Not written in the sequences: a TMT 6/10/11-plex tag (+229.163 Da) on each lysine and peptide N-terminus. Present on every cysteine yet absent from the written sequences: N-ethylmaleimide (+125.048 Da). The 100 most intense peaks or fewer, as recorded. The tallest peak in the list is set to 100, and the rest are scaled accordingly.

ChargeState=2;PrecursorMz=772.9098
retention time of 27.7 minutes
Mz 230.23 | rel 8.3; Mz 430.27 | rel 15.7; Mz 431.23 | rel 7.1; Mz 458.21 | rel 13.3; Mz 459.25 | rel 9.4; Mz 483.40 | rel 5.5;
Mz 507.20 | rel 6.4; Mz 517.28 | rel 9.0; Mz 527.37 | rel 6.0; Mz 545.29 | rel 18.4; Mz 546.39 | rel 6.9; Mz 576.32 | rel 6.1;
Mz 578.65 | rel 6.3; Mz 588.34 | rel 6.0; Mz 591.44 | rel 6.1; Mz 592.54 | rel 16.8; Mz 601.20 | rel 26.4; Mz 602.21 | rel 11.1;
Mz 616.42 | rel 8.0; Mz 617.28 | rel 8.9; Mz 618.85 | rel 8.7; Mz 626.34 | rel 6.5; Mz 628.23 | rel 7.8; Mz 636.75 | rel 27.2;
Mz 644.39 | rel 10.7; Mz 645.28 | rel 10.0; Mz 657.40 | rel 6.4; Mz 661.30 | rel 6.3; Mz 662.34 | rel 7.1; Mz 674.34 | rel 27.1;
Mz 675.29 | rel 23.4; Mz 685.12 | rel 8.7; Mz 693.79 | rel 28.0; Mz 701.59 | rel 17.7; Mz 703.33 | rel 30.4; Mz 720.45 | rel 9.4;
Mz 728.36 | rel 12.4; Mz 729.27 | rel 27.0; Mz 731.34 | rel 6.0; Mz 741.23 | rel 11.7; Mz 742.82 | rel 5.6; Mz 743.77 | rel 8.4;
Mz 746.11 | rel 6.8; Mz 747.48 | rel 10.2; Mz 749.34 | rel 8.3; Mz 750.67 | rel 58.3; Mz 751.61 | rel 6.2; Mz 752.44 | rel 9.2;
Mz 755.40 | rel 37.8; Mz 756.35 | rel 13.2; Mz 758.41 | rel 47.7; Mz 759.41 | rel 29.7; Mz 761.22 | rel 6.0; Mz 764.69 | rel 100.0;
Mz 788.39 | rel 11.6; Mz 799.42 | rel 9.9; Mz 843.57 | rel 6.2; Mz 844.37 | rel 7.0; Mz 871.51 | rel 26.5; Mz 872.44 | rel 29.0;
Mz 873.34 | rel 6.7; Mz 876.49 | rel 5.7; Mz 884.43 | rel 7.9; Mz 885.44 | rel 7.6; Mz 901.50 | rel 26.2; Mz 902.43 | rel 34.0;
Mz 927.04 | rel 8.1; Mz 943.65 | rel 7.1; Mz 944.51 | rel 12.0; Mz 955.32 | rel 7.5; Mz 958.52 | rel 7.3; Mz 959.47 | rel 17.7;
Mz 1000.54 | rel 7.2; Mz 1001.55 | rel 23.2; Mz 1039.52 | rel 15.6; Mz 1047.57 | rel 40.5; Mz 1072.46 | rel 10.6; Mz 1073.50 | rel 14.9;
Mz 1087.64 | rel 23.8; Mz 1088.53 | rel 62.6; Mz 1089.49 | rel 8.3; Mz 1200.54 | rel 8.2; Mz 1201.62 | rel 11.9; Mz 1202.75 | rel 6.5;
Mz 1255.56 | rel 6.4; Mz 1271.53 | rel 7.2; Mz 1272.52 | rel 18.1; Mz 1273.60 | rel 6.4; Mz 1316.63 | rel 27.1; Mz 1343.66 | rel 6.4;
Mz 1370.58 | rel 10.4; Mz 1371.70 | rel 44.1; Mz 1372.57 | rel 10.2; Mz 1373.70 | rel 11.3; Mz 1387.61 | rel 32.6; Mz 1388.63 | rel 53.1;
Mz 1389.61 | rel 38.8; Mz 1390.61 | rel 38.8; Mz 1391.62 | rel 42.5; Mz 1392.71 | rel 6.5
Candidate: CSVNISNQAVR, probability 0.99
Molecular formula: C61[13C]4H110N19[15N]O21S
Explained intensity: 21%
Bond coverage: 10 of 10
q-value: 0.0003
Protein match: PDZ and LIM domain protein 2 (Pdlim2, Q8R1G6)
Protein's organism: Mus musculus
Residues the ladder does not order: none
Fragment matches: b4 (758.41), b4 M+1 (759.41), y6 (674.34), b5 (871.51), y8 (901.50), y10 (1087.64), b2 (545.29), a1 (430.27), b1 (458.21), b3 (644.39), b7 (1072.46), b10 (1370.58), a2 (517.28), b8 (1200.54), a3 (616.42), y8-NH3 (884.43), b6 (958.52), b9 (1271.53), y9 (1000.54), b2 M+1 (546.39), b3-H2O (626.34), y6-NH3 (657.40), a5 (843.57), b2-H2O (527.37)

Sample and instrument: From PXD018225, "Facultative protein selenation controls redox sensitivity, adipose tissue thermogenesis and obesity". This sample is of Mus musculus origin. Cleaved with trypsin. Acquired on LTQ Orbitrap Velos with CID. Fragments were measured at unit resolution, so match them within 0.5 m/z.